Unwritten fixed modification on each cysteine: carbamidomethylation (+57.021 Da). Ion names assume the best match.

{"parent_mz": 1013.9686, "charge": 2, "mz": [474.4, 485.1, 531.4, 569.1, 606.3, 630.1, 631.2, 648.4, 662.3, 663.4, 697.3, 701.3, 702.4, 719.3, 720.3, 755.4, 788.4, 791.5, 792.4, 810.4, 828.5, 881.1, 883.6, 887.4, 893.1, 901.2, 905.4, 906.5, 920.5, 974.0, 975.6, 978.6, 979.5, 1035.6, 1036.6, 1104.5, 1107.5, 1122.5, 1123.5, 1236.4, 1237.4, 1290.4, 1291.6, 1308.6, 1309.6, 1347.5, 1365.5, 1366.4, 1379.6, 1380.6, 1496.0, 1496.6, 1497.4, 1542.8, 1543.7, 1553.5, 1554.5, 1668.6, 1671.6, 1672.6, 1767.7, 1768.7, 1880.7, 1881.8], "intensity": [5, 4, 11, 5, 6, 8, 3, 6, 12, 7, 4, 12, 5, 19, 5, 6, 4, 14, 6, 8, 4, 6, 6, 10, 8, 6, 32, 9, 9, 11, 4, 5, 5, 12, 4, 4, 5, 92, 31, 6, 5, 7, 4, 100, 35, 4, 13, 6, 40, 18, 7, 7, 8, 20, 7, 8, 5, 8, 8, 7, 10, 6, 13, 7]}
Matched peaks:
ion	m/z
y4+	474.4
b4+	485.1
y5+	531.4
b5+	648.4
y6+	662.3
b6-H2O+	701.3
b6-H2O+ 13C	702.4
b6+	719.3
b6+ 13C	720.3
y7+	791.5
y7+ 13C	792.4
b7-H2O+	887.4
y15++	893.1
b7+	905.4
b7+ 13C	906.5
y8+	920.5
y9+	1035.6
y9+ 13C	1036.6
y10-H2O+	1104.5
b9+	1107.5
y10+	1122.5
y10+ 13C	1123.5
b10+	1236.4
b10+ 13C	1237.4
y11-H2O+	1290.4
y11+	1308.6
y11+ 13C	1309.6
b11-H2O+	1347.5
b11+	1365.5
b11+ 13C	1366.4
y12+	1379.6
y12+ 13C	1380.6
b12+	1496.6
y13+	1542.8
y13+ 13C	1543.7
b13+	1553.5
b13+ 13C	1554.5
b14+	1668.6
y14+	1671.6
y14+ 13C	1672.6
b15+	1767.7
b15+ 13C	1768.7
b16+	1880.7
b16+ 13C	1881.8
Likeliest peptide: EIIEYAWSDEEMGDVLK (99%)
Calculated mass: 2025.9241 Da | Precursor mass error: -0.7 ppm | Share of listed intensity explained: 85% | Organism: Bacillus subtilis | Stretches of unproven order: E1-I2

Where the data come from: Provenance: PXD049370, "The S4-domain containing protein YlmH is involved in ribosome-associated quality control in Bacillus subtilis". Origin (species): Bacillus subtilis subsp. subtilis str. 168. Recorded for this sample: strain: 168; material: cells; medium: LB; extract: anti-FLAG affinity pull-down, in-gel tryptic digest. Cleaved with trypsin. Source instrument: Q Exactive Plus. Low-resolution MS/MS; allow 0.5 m/z on fragment masses.